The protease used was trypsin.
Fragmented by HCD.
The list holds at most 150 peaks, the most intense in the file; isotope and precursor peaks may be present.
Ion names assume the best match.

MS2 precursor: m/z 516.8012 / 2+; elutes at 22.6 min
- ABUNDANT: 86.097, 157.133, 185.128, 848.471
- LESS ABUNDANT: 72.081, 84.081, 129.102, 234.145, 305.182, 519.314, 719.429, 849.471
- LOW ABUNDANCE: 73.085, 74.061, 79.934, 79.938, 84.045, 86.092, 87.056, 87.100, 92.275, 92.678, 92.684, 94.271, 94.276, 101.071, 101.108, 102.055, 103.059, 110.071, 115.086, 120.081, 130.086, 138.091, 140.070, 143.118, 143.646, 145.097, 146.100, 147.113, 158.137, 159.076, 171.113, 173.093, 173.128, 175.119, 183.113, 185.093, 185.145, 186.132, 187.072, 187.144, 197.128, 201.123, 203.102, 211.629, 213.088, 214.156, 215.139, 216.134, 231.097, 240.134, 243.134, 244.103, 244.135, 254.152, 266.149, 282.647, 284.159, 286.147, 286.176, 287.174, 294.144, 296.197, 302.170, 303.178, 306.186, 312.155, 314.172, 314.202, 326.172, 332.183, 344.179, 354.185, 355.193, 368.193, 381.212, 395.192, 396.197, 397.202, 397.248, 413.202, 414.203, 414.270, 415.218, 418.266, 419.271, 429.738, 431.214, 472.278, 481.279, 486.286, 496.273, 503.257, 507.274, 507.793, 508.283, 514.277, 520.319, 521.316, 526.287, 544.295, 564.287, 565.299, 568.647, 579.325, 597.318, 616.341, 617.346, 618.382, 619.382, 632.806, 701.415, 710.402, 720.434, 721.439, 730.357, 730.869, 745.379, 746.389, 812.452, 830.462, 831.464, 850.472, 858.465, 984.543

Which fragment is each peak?
157.133 [a2] | 86.097 [imm. L/I] | 185.128 [b2] | 848.471 [y8] | 719.429 [y7] | 305.182 [y3] | 519.314 [y5] | 72.081 [imm. V] | 849.471 [y8 13C] | 84.081 [imm. K-NH3] | 234.145 [y2] | 129.102 [y1-H2O] | 618.382 [y6] | 147.113 [y1] | 830.462 [y8-H2O] | 215.139 [internal TI] | 102.055 [imm. E] | 720.434 [y7 13C] | 158.137 [a2 13C] | 418.266 [y4] | 213.088 [internal ET-H2O] | 243.134 [internal LE] | 314.172 [b3] | 186.132 [b2 13C] | 84.045 [imm. E-H2O] | 831.464 [y8-H2O 13C] | 520.319 [y5 13C] | 508.283 [p-NH3²⁺] | 201.123 [internal TV] | 74.061 [imm. T] | 284.159 [internal TVT-H2O] | 187.144 [internal TI-CO] | 302.170 [internal TVT] | 130.086 [y1-NH3] | 507.793 [p-H2O²⁺] | 87.100 [imm. L/I 13C] | 472.278 [y9-H2O²⁺] | 619.382 [y6 13C] | 286.176 [a3] | 431.214 [internal ETVT] | 306.186 [y3 13C] | 231.097 [internal ET] | 173.128 [internal TV-CO] | 216.134 [y2-H2O] | 850.472 [y8 13C2] | 197.128 [internal TI-H2O] | 415.218 [b4] | 203.102 [internal ET-CO] | 326.172 [internal LET-H2O] | 287.174 [y3-H2O] | 701.415 [y7-H2O] | 710.402 [b7-H2O] | 496.273 [b5-H2O] | 344.179 [internal LET] | 721.439 [y7 13C2] | 159.076 [internal AS] | 419.271 [y4 13C] | 73.085 [imm. V 13C] | 597.318 [b6-H2O] | 481.279 [y9²⁺] | 103.059 [imm. E 13C] | 101.108 [imm. K] | 183.113 [internal TV-H2O] | 244.135 [internal LE 13C]

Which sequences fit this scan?
ALETVTIASK, probability 99%

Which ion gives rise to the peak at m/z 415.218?
The ion b4 gives the peak at m/z 415.218; it corresponds to the first 4 residues (ALET), charge 1+.